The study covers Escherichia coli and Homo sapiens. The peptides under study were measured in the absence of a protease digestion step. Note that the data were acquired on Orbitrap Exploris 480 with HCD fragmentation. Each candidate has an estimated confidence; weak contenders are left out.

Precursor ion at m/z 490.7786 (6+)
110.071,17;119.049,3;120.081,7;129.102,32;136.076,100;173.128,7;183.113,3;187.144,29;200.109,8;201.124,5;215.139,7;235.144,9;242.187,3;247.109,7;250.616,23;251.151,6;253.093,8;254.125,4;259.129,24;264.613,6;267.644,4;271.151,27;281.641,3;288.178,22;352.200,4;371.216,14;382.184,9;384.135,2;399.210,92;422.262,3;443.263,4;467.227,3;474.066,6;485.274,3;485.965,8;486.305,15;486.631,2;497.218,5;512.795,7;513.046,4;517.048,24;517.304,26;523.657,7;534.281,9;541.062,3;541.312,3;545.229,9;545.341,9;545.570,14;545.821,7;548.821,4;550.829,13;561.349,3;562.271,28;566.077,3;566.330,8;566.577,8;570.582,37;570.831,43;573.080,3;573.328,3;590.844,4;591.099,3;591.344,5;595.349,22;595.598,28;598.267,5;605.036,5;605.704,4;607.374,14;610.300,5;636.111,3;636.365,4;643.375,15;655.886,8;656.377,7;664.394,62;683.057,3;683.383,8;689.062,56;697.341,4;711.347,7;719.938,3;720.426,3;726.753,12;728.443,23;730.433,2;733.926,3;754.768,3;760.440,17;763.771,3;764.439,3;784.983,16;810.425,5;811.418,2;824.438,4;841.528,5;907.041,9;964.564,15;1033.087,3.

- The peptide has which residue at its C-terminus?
  Serine, i.e. S.

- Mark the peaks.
  y6 (730.433), y7++ +I (422.262), y8++ +K (486.305), y9++ +E (550.829), y10++ +I (607.374), y11++ +N (664.394), y11+++ (443.263), y12++ +K (728.443), y12+++ (485.965), y13++ +L (784.983), y13+++ (523.657), y14++ +I (841.528), y14+++ (561.349), y15++ +M (907.041), y15+++ (605.036), y16++ +D (964.564), y16+++ (643.375), y17++ +H (1033.087), y17+++ (689.062), y18+++ +L (726.753), y19+++ +T (760.440), b2 +RN (271.151), b3 +Q (399.210), b3++ (200.109), b4 +Y (562.271), b4++ (281.641), y11-NH3++ (655.886), y12-NH3++ (719.938), b2-NH3 (254.125), b3-NH3 (382.184), a3 (371.216), a4 (534.281), internal VT-CO (173.128), internal VT-H2O (183.113), internal TL-CO (187.144), internal VT (201.124), internal TL (215.139), internal LK (242.187), internal LH (251.151), internal HD (253.093), internal TLH (352.200), internal HDM (384.135), internal TLHD (467.227), internal KNIE (485.274), internal LHDM (497.218), immonium H (110.071), immonium Y (136.076)

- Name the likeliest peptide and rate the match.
  RNQYVTLHDMILKNIEKIKRPRSS
Confidence: 99%
Lower-ranked matches: -

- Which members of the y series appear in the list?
  y6, y7, y8, y9, y10, y11, y12, y13, y14, y15, y16, y17, y18 and y19.

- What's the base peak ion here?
  m/z 136.076 corresponds to immonium Y, i.e. the immonium ion of tyrosine.

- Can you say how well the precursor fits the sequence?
  The m/z should be 490.7787 in theory, so the error is -0.3 ppm.

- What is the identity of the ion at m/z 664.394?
  The ion y11++ accounts for m/z 664.394: the last 11 residues (NIEKIKRPRSS), charge 2+.